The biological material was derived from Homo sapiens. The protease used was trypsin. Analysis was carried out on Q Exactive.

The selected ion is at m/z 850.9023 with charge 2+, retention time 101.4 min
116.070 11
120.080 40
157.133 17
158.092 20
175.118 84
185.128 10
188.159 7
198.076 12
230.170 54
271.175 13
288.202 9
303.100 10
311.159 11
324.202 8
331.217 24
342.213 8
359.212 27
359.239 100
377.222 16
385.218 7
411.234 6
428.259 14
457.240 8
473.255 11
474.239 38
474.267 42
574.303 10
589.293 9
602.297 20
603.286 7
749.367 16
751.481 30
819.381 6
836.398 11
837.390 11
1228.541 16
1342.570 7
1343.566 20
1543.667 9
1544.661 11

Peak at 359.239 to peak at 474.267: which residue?
The separation is 115.028, consistent with asparagine (N) with deamidation at residue mass 115.027.

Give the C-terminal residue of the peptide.
R = arginine.

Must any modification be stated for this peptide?
Yes, record a TMT 6/10/11-plex tag on the N-terminus and deamidation on N9.

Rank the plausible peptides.
(tmt)-ENEFSFEDN(deam)AIR - 0.99

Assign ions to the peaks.
120.080 Imm-F, 157.133 internal AI-CO, 158.092 y(1)-NH3, 175.118 y(1), 185.128 internal AI, 230.170 tag ion, 271.175 y(2)-NH3, 288.202 y(2), 331.217 a(1), 342.213 y(3)-NH3, 359.212 b(1), 359.239 y(3), 457.240 y(4)-NH3, 473.255 b(2), 474.267 y(4), 574.303 a(3), 589.293 y(5), 602.297 b(3), 749.367 b(4), 836.398 b(5), 1228.541 y(10), 1342.570 b(9)

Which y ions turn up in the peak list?
y1, y2, y3, y4, y5 and y10.

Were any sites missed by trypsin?
No, none.